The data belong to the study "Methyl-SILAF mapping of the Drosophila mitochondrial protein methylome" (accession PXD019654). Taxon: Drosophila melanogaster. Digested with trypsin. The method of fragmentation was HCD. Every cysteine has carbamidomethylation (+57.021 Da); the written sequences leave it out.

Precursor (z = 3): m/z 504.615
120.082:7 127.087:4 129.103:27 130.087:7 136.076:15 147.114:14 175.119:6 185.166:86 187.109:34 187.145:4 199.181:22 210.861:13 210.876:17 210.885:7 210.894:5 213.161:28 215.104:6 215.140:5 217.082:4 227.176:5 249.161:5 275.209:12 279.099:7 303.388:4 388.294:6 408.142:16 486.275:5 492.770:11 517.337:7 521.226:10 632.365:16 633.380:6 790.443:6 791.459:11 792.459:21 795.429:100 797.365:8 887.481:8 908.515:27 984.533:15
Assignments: 129.10 y1-H2O, 130.09 y1-NH3, 147.11 y1, 199.18 a2, 227.18 b2, 492.77 y8^2, 887.48 y7, 984.53 y8
Top candidate: LLSDVPPKQVCQK
Confidence: fairly confident, 90%
Competing matches: none
Monoisotopic mass: 1510.8177 Da
Matched intensity: 18%
Bonds covered: 4 of 12
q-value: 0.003
Residues the ladder does not order: S3-V5, P7-Q12